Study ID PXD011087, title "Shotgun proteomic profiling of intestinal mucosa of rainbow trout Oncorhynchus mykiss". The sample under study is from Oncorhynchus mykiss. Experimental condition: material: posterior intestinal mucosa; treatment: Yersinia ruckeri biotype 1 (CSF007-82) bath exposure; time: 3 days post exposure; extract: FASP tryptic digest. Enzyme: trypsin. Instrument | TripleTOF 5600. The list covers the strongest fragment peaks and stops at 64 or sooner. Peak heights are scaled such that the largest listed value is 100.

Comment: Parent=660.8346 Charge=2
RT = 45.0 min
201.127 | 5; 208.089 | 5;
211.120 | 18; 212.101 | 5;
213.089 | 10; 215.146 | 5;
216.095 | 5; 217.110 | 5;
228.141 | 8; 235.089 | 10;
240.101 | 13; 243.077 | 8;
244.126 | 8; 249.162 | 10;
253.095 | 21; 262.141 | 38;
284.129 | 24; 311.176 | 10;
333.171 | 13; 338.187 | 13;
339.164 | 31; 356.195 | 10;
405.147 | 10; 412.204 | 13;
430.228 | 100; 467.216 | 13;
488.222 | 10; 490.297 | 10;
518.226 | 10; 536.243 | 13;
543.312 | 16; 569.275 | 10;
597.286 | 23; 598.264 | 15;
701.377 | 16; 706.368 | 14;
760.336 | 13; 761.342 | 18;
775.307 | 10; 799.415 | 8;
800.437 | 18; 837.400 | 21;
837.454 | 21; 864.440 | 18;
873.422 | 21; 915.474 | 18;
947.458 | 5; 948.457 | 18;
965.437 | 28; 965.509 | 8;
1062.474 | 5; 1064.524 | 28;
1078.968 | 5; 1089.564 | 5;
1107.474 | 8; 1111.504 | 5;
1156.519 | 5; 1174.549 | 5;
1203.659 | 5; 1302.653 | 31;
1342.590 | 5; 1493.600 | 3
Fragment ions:
y2+: 262.141
y3+: 333.171
y4+: 430.228
y5+: 543.312
y6+: 706.368
y9+: 1064.524
b3+: 356.195
b10+: 1174.549
y2-H2O+: 244.126
y8-H2O+: 947.458
y8-NH3+: 948.457
b2-NH3+: 240.101
b3-H2O+: 338.187
b3-NH3+: 339.164
b4-NH3+: 467.216
b5-H2O+: 597.286
b5-NH3+: 598.264
b6-H2O+: 760.336
b6-NH3+: 761.342
b7-H2O+: 873.422
ID: QQVQMYLPADK
P(correct): 99%
PTMs: none
Backbone bonds with an ion: 8 of 10
Observed mass: 1319.655 Da
Order taken from the database: Q4-M5